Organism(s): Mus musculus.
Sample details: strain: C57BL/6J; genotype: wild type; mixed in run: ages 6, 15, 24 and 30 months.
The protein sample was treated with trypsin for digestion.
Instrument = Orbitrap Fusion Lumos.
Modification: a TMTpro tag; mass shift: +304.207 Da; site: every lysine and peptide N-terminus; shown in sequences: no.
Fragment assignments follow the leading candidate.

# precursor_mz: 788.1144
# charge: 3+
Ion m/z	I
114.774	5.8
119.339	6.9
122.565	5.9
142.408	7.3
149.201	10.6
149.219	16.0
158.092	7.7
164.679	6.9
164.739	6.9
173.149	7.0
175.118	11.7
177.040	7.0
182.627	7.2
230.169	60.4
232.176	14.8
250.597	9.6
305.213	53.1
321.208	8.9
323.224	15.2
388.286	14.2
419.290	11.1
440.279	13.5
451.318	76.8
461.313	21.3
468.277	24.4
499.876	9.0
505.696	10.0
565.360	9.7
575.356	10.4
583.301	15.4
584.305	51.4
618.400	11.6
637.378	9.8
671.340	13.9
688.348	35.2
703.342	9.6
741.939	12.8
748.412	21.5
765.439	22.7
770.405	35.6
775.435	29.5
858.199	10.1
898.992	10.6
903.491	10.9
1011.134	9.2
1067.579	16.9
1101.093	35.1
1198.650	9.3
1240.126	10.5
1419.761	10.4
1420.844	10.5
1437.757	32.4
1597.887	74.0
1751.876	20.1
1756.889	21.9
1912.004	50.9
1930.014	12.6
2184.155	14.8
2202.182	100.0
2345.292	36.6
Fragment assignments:
451.318,y1 +K
637.378,y3 +AD
765.439,y4 +Q
461.313,b1 +R
575.356,b2 +N
775.435,b4 +AE
903.491,b5 +Q
741.939,b7++ +FK
1597.887,b8 +D
898.992,b10++ +QA
1912.004,b11 +D
748.412,y4-NH3
618.400,a3
305.213,cleaved tag
ID: RNAEQFKDQADK
Probability: 0.99
Modified residues: only the fixed ones
Error: -0.4 ppm
Matched intensity: 34%
Bonds covered: 9 of 11
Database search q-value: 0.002
From protein: Myosin-9 (Myh9, Q8VDD5)
Taxon: Mus musculus
Measured neutral mass: 2361.321 Da
Order taken from the database: A3-E4, F6-K7